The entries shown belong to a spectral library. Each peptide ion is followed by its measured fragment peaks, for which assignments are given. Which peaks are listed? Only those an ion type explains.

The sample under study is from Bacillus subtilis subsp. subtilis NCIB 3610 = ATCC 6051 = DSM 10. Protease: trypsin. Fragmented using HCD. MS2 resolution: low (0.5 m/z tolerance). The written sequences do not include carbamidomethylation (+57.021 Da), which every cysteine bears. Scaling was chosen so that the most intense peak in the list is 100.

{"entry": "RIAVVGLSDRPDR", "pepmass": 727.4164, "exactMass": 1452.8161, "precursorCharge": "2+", "peaks": [[341.2,2,"b3"],[369.2,5,"y3-H2O"],[387.2,3,"y3"],[525.3,9,"y4-H2O"],[534.4,3,"b10²⁺"],[543.2,3,"y4"],[640.5,34,"b12²⁺ or y12-H2O²⁺"],[649.5,9,"y12²⁺"],[718.6,100,"precursor-H2O²⁺"],[894.5,4,"b9-NH3"],[911.4,15,"b9"],[912.4,5,"b9 isotope"]]}
Chance of being right: 0.99

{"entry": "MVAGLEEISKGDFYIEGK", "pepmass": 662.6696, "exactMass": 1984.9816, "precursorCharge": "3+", "peaks": [[203.1,100,"a2"],[231.2,30,"b2"],[284.2,7,"b3-H2O"],[302.1,6,"b3"],[315.2,17,"y3-H2O"],[333.2,16,"y3"],[446.1,10,"y4"],[472.3,7,"b5"],[756.3,9,"y6"],[842.7,16,"y15²⁺"],[878.7,65,"y16²⁺"],[928.3,27,"y17²⁺ or y8"],[1056.6,6,"y9"],[1143.5,19,"y10"],[1144.5,10,"y10 isotope"]]}
Chance of being right: 0.99

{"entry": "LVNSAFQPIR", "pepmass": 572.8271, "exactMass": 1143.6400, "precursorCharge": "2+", "peaks": [[213.3,25,"b2"],[288.2,3,"y2"],[327.2,9,"b3"],[368.2,15,"y3-NH3"],[369.2,4,"y3-NH3 isotope"],[385.3,34,"y3"],[396.2,3,"b4-H2O"],[414.2,3,"b4"],[495.3,4,"y4-H2O"],[496.3,5,"y4-NH3"],[513.3,14,"y4"],[514.3,3,"y4 isotope"],[660.3,44,"y5"],[661.3,14,"y5 isotope"],[731.4,28,"y6"],[800.4,2,"y7-H2O"],[818.4,31,"y7"],[819.5,10,"y7 isotope"],[915.4,12,"y8-NH3"],[916.5,4,"y8-NH3 isotope"],[932.5,100,"y8"],[933.5,39,"y8 isotope"],[1014.5,3,"y9-NH3"],[1031.5,7,"y9"],[1032.7,3,"y9 isotope"]]}
Chance of being right: 0.99

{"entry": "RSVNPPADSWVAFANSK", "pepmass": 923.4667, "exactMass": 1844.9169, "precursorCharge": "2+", "peaks": [[216.1,27,"a2 or y2-H2O"],[234.2,85,"y2"],[244.2,8,"b2"],[326.1,8,"b3-NH3"],[330.1,10,"y3-H2O"],[343.3,15,"b3"],[348.3,61,"y3"],[401.1,8,"y4-H2O"],[402.2,28,"y4-NH3"],[403.2,6,"y4-NH3 isotope"],[419.2,79,"y4"],[420.1,22,"y4 isotope"],[429.2,22,"a4"],[440.2,14,"b4-NH3"],[457.1,87,"b4"],[458.1,16,"b4 isotope"],[549.2,16,"y5-NH3"],[554.2,8,"b5"],[566.2,51,"y5"],[567.3,12,"y5 isotope"],[605.4,33,"b11²⁺"],[637.3,68,"y6"],[640.9,42,"b12²⁺"],[705.3,6,"b7-NH3"],[714.5,13,"b13²⁺"],[722.4,13,"b7"],[736.3,17,"y7"],[820.3,12,"b8-NH3"],[837.4,100,"b8"],[838.4,21,"b8 isotope"],[906.4,28,"b9-H2O"],[914.9,54,"precursor-H2O²⁺"],[1009.4,30,"y9"],[1010.5,6,"y9 isotope"],[1110.4,71,"b10"],[1111.5,16,"b10 isotope"]]}
Chance of being right: 0.99